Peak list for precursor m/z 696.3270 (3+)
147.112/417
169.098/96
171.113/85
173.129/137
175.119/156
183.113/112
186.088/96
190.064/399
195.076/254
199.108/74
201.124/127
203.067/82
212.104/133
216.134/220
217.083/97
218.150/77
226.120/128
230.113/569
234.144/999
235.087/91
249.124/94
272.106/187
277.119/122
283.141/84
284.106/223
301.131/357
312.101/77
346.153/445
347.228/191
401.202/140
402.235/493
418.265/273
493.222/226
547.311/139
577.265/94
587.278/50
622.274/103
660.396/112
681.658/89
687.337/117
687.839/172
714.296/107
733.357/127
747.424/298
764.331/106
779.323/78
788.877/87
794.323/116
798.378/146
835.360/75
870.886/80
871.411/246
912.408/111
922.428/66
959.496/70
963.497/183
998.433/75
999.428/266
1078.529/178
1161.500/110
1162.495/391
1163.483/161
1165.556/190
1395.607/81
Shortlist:
1) (cam)-C(cam)KFEGDKSDSESLEAISK (65%)
2) C(cam)K(cam)FEGDKSDSESLEAISK (5%)
Neutral mass: 2085.959 Da
Fragment annotation (first sequence): {"y1": 147.112, "y2": 234.144, "y3": 347.228, "y4": 418.265, "y5": 547.311, "y6": 660.396, "y7": 747.424, "y9": 963.497, "y10": 1078.529, "y11": 1165.556, "y14++": 733.357, "y16++": 871.411, "b2": 346.153, "b3": 493.222, "b4": 622.274, "b6": 794.323, "b12++": 714.296, "b14++": 835.360, "b15++": 870.886, "y2-H2O": 216.134, "y4-NH3++": 201.124, "y15-H2O++": 788.877, "a1": 190.064, "int SD": 203.067, "int SE": 217.083, "int FE-CO": 249.124, "int FE": 277.119, "int SLEA": 401.202}

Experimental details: Biological source: Phaeodactylum tricornutum. Recorded for this sample: material: cells. Protein cleavage by trypsin. MS/MS acquired on Q Exactive Plus.